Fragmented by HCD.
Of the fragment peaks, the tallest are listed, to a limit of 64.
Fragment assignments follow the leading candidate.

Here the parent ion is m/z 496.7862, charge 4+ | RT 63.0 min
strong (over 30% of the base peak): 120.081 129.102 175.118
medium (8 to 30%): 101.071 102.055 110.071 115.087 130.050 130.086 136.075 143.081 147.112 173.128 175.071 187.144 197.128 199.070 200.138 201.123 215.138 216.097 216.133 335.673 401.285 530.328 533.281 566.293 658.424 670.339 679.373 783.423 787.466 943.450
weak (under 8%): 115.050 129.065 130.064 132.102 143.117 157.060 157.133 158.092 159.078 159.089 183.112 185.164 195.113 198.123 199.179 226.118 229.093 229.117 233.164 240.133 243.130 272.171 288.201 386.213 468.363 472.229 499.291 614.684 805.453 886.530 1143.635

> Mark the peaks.
101.071 (imm Q); 102.055 (imm E); 115.087 (a2); 143.081 (b2); 158.092 (y1-NH3); 175.118 (y1); 288.201 (y2); 401.285 (y3); 499.291 (y8-NH3 2+); 530.328 (y4); 614.684 (y15 3+); 658.424 (y5); 787.466 (y6); 805.453 (y13-NH3 2+); 886.530 (y7); 1143.635 (y9)

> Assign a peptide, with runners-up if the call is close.
AASKQNKLEQVEKELLR
Match confidence: 99%
Runners-up: -

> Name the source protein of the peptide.
ATP synthase peripheral stalk subunit OSCP, mitochondrial (ATP5PO, P48047), residues 48 to 64.

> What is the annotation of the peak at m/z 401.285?
You are looking at y3 at m/z 401.285, which corresponds to the last 3 residues (LLR), charge 1+.

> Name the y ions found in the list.
y1, y2, y3, y4, y5, y6, y7, y9 and y15.

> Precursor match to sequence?
Taking 496.7851 as the calculated m/z, the error equals +2.2 ppm.